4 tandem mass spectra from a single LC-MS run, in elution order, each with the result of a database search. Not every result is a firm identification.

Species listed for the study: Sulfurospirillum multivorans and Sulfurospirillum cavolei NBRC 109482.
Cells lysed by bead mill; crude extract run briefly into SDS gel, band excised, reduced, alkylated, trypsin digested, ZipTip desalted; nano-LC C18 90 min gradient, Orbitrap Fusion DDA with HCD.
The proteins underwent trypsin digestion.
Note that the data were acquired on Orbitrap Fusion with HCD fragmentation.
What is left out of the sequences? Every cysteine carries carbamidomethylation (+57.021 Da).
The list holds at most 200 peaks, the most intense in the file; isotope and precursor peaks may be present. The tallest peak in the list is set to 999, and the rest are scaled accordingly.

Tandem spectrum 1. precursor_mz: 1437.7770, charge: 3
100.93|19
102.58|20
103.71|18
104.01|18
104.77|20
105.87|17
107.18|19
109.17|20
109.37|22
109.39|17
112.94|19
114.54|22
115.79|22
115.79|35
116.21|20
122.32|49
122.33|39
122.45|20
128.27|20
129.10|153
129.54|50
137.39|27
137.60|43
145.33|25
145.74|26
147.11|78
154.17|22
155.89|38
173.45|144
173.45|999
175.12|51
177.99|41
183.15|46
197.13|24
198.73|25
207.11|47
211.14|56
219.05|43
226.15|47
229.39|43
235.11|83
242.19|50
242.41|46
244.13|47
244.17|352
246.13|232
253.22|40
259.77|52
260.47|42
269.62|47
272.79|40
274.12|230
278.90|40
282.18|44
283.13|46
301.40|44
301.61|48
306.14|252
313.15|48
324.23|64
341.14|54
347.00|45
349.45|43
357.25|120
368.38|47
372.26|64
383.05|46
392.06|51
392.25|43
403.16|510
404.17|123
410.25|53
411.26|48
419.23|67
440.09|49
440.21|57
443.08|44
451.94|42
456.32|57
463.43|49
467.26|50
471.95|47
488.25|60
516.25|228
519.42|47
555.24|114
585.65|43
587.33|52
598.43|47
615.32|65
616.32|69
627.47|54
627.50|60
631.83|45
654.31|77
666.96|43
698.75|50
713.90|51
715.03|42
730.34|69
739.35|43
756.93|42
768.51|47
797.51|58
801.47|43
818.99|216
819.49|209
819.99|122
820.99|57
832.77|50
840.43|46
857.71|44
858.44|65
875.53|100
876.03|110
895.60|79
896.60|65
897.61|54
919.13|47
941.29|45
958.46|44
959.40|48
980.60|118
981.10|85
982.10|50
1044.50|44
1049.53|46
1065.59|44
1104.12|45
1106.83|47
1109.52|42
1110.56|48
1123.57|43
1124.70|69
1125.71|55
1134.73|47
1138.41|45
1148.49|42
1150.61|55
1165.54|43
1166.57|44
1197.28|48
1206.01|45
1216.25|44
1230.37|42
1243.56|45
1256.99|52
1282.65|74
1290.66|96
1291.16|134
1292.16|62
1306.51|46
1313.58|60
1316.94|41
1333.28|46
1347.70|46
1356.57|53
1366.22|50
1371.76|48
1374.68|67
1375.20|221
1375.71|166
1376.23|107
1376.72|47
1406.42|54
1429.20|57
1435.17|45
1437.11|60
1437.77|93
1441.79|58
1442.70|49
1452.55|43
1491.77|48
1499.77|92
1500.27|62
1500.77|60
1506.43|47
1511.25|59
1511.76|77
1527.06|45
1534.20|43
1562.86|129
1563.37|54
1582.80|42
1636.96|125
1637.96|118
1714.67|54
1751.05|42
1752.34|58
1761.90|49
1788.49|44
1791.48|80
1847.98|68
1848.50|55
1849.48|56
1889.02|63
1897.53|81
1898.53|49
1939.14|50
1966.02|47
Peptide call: CLEIVDLDNIEEDSAYIKDLPILPQSSITQPSILIKPK with an M+3 precursor, low, 60%; or CLEIVDLDN(deam)IEEDSAYIKDLPILPQSSITQPSILIKPK with an M+2 precursor, very low, 30%
Species: Sulfurospirillum multivorans
Explained peaks, taking the likeliest candidate:
129.10  y1-H2O
147.11  y1
226.15  y2-H2O
244.17  y2
246.13  a2
274.12  b2
313.15  internal-PQS
324.23  internal-LPI
372.26  y3
403.16  b3
404.17  b3 iso1
411.26  internal-PSIL
488.25  a4
516.25  b4
598.43  y5
615.32  b5
616.32  b5 iso1
730.34  b6
818.99  y15++
819.49  y15++ iso1
819.99  y15++ iso2
875.53  y16++
876.03  y16++ iso1
895.60  y8
896.60  y8 iso1
897.61  y8 iso2
958.46  b8
980.60  y18++
981.10  y18++ iso1
1109.52  b19-H2O++
1124.70  y10
1125.71  y10 iso1
1636.96  y15
1637.96  y15 iso1

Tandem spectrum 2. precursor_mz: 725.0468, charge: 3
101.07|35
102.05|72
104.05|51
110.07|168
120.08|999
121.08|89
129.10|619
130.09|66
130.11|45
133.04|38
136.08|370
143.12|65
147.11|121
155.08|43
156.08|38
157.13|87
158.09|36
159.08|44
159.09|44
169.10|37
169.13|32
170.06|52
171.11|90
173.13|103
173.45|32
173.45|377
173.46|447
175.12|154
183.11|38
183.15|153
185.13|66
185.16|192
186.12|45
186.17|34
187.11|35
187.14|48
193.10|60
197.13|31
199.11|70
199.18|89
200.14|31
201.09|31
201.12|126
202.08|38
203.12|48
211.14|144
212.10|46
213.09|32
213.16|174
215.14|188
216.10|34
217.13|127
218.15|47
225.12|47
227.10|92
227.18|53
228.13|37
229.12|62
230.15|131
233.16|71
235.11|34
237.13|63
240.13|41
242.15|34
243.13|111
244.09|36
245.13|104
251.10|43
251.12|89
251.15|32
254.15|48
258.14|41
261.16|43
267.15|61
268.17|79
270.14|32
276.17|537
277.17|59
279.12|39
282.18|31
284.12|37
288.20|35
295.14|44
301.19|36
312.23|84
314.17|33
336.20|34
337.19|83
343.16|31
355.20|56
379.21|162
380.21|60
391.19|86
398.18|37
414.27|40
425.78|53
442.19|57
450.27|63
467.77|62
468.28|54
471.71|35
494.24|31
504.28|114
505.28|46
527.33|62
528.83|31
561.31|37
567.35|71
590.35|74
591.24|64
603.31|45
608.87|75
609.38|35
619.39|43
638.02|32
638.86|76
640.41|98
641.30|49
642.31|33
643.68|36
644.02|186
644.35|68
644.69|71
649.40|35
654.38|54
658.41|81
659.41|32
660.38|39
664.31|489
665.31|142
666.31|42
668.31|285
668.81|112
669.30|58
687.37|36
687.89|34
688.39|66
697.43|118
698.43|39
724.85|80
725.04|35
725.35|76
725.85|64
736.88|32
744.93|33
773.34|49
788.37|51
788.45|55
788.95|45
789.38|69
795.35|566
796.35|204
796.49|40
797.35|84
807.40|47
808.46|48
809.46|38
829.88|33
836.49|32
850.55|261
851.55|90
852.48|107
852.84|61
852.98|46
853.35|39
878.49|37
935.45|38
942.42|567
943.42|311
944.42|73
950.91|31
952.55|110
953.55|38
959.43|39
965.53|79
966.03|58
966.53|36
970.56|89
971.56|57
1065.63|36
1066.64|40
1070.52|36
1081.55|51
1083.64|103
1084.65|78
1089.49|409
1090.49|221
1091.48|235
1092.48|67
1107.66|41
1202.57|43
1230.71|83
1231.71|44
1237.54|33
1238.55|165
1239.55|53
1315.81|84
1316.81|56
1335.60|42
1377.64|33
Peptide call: TKPGISIVSSLFFMCLDTR with an M+1 precursor, high, 99%
Elemental formula: C97H158N24O28S2
Species: Sulfurospirillum multivorans
Residues whose order the peaks leave open: T1-K2, P3-I7
Explained peaks:
104.05  Imm-M
120.08  Imm-F
121.08  Imm-F iso1
133.04  Imm-C(cam)
158.09  y1-NH3
175.12  y1
230.15  b2
240.13  internal-GIS-H2O
258.14  internal-GIS
268.17  internal-PGI
276.17  y2
277.17  y2 iso1
355.20  internal-PGIS
391.19  y3
398.18  y6++
468.28  internal-PGISI
471.71  y7++
504.28  y4
505.28  y4 iso1
567.35  internal-PGISIV
664.31  y5
665.31  y5 iso1
666.31  y5 iso2
697.43  b7
698.43  b7 iso1
795.35  y6
796.35  y6 iso1
796.49  b8
942.42  y7
943.42  y7 iso1
944.42  y7 iso2
952.55  b10-H2O
953.55  b10-H2O iso1
970.56  b10
971.56  b10 iso1
1065.63  b11-H2O
1066.64  b11-H2O iso1
1083.64  b11
1084.65  b11 iso1
1089.49  y8
1090.49  y8 iso1
1091.48  y8 iso2
1092.48  y8 iso3
1202.57  y9
1230.71  b12
1231.71  b12 iso1

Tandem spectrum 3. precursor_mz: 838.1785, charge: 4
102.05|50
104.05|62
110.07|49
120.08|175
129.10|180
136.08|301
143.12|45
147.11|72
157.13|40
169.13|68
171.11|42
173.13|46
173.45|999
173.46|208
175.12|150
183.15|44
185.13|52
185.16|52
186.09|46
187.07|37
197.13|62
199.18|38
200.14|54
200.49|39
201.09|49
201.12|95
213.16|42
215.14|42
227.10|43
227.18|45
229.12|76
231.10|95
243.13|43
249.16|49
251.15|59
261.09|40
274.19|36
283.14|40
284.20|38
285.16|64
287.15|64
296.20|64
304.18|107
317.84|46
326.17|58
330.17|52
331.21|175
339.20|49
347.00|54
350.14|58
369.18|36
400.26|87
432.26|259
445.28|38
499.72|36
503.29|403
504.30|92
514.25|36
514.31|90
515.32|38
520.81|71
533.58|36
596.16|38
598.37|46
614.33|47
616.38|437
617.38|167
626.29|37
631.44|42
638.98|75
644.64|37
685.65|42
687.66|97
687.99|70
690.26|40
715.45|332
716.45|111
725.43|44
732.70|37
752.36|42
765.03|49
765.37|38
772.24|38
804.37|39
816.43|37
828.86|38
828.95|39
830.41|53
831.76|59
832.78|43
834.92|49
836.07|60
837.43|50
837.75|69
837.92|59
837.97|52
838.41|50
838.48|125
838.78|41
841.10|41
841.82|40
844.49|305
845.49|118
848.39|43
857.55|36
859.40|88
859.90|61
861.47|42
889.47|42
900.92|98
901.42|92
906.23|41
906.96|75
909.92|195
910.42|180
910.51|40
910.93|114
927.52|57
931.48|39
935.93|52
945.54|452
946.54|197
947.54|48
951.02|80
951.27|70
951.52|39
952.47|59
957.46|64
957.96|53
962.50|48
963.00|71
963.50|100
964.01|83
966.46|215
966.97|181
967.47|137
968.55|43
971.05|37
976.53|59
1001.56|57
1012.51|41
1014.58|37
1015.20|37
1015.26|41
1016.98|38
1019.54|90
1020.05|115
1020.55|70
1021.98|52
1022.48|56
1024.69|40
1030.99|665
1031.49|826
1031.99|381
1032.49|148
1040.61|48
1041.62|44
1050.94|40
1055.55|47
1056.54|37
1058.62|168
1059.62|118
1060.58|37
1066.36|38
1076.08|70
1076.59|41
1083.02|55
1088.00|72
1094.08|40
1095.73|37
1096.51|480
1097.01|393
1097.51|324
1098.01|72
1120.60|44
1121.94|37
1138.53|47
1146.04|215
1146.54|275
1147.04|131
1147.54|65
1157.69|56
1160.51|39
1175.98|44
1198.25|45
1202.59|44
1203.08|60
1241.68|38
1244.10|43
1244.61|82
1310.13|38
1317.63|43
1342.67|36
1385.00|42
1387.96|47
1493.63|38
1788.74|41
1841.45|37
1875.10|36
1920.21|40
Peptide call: FRPLPDKFPEMDEDTIEMVLTEVIATGVR with an M+1 precursor, high, 99%
Elemental formula: C149H238N36O47S2
Species: Sulfurospirillum multivorans
Residues whose order the peaks leave open: F1-R2, P3-L4, P5-F8, P9-E10, M11-D14
Explained peaks:
102.05  Imm-E
104.05  Imm-M
120.08  Imm-F
157.13  internal-IA-CO
175.12  y1
185.13  internal-IA
185.16  internal-VL-CO
197.13  internal-TI-H2O
201.12  internal-EV-CO
213.16  internal-VL
215.14  internal-TI
227.10  internal-PE
229.12  internal-EV
231.10  internal-TE
243.13  internal-IE
261.09  internal-EM
274.19  y2
284.20  internal-VIA
287.15  b2-NH3
304.18  b2
326.17  internal-LPD
330.17  internal-DTI
331.21  y3
432.26  y4
503.29  y5
504.30  y5 iso1
514.31  b4
515.32  b4 iso1
520.81  y10-H2O++
598.37  y6-H2O
614.33  b10++
616.38  y6
617.38  y6 iso1
644.64  b16+++
687.66  b17+++
687.99  b17+++ iso1
715.45  y7
716.45  y7 iso1
837.92  p++++
844.49  y8
845.49  y8 iso1
859.40  b14++
859.90  b14++ iso1
900.92  b15-H2O++
901.42  b15-H2O++ iso1
909.92  b15++
910.42  b15++ iso1
910.93  b15++ iso2
927.52  y9-H2O
945.54  y9
946.54  y9 iso1
947.54  y9 iso2
957.46  b16-H2O++
957.96  b16-H2O++ iso1
966.46  b16++
966.97  b16++ iso1
967.47  b16++ iso2
1001.56  b8
1021.98  b17-H2O++
1022.48  b17-H2O++ iso1
1030.99  b17++
1031.49  b17++ iso1
1031.99  b17++ iso2
1032.49  b17++ iso3
1040.61  y10-H2O
1041.62  y10-H2O iso1
1058.62  y10
1059.62  y10 iso1
1096.51  b18++
1097.01  b18++ iso1
1097.51  b18++ iso2
1098.01  b18++ iso3
1146.04  b19++
1146.54  b19++ iso1
1147.04  b19++ iso2
1147.54  b19++ iso3
1157.69  y11
1244.10  b21-H2O++
1244.61  b21-H2O++ iso1
1317.63  b22++

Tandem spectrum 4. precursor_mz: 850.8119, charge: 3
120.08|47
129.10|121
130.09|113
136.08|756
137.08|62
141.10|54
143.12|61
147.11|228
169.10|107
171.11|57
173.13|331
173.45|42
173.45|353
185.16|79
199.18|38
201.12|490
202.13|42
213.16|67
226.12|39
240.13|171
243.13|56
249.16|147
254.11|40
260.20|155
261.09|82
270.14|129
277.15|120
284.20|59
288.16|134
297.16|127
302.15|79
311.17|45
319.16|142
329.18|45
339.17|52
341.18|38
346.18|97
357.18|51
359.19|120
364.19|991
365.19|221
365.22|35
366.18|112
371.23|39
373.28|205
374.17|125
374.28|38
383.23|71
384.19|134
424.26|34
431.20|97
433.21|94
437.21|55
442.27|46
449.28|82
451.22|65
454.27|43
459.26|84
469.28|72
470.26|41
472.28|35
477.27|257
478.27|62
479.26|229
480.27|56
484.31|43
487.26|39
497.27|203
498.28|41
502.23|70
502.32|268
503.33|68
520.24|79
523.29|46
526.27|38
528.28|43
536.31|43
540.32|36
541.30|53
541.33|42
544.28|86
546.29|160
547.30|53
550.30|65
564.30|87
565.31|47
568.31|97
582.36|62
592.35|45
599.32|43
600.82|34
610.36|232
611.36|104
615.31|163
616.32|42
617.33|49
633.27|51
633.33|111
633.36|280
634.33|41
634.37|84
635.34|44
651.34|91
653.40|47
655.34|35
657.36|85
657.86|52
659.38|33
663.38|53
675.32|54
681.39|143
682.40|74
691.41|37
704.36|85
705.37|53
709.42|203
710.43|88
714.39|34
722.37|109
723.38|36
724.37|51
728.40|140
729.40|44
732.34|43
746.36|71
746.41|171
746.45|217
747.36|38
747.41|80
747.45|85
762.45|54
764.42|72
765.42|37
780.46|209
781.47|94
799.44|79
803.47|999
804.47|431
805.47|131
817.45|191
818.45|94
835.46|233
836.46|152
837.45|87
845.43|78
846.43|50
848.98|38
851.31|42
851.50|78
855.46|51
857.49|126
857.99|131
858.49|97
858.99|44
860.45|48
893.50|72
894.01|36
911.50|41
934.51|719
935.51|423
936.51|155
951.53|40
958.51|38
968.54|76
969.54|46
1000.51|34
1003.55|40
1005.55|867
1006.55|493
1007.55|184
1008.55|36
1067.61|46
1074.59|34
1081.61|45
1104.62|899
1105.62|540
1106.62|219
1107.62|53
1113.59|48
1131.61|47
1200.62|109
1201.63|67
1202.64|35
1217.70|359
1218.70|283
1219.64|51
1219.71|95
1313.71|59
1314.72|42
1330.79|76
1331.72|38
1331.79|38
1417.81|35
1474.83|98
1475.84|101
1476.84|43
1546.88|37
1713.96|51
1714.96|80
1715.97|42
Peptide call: SLYISSLAPAAGSLIVAMGIMELLK with an M+2 precursor, high, 99%
Elemental formula: C116H198N26O33S2
Species: Sulfurospirillum multivorans
Residues whose order the peaks leave open: S1-L2, P9-A10
Explained peaks:
129.10  y1-H2O
130.09  y1-NH3
136.08  Imm-Y
137.08  Imm-Y iso1
141.10  internal-AP-CO
143.12  internal-VA-CO
147.11  y1
169.10  internal-AP
171.11  internal-VA
173.13  a2
185.16  internal-IV-CO
201.12  b2
202.13  b2 iso1
213.16  internal-IV
240.13  internal-APA
243.13  internal-EL
249.16  internal-LY-CO
260.20  y2
261.09  internal-ME
270.14  internal-ISS-H2O
277.15  internal-LY
284.20  internal-IVA
288.16  internal-ISS
297.16  internal-PAAG
302.15  internal-VAM
311.17  internal-APAA
329.18  internal-AGSL
346.18  b3-H2O
359.19  internal-SSLA
364.19  b3
365.19  b3 iso1
365.22  y6-NH3++
371.23  internal-GSLI
373.28  y3
374.17  internal-IME
374.28  y3 iso1
384.19  internal-PAAGS
431.20  internal-GIME
449.28  a4
451.22  internal-YISS
459.26  b4-H2O
477.27  b4
478.27  b4 iso1
484.31  y4-H2O
487.26  internal-IMEL
497.27  internal-PAAGSL
498.28  internal-PAAGSL iso1
502.32  y4
503.33  y4 iso1
536.31  a5
546.29  b5-H2O
547.30  b5-H2O iso1
564.30  b5
565.31  b5 iso1
633.33  b6-H2O
633.36  y5
634.33  b6-H2O iso1
634.37  y5 iso1
651.34  b6
746.41  b7-H2O
746.45  y6
747.41  b7-H2O iso1
747.45  y6 iso1
764.42  b7
765.42  b7 iso1
803.47  y7
804.47  y7 iso1
805.47  y7 iso2
817.45  b8-H2O
818.45  b8-H2O iso1
835.46  b8
836.46  b8 iso1
857.49  y17++
857.99  y17++ iso1
858.49  y17++ iso2
858.99  y17++ iso3
934.51  y8
935.51  y8 iso1
936.51  y8 iso2
1003.55  b10
1005.55  y9
1006.55  y9 iso1
1007.55  y9 iso2
1008.55  y9 iso3
1074.59  b11
1104.62  y10
1105.62  y10 iso1
1106.62  y10 iso2
1107.62  y10 iso3
1113.59  b12-H2O
1131.61  b12
1200.62  b13-H2O
1201.63  b13-H2O iso1
1202.64  b13-H2O iso2
1217.70  y11
1218.70  y11 iso1
1219.71  y11 iso2
1313.71  b14-H2O
1314.72  b14-H2O iso1
1330.79  y12
1331.72  b14
1331.79  y12 iso1
1417.81  y13
1474.83  y14
1475.84  y14 iso1
1476.84  y14 iso2
1713.96  y17
1714.96  y17 iso1
1715.97  y17 iso2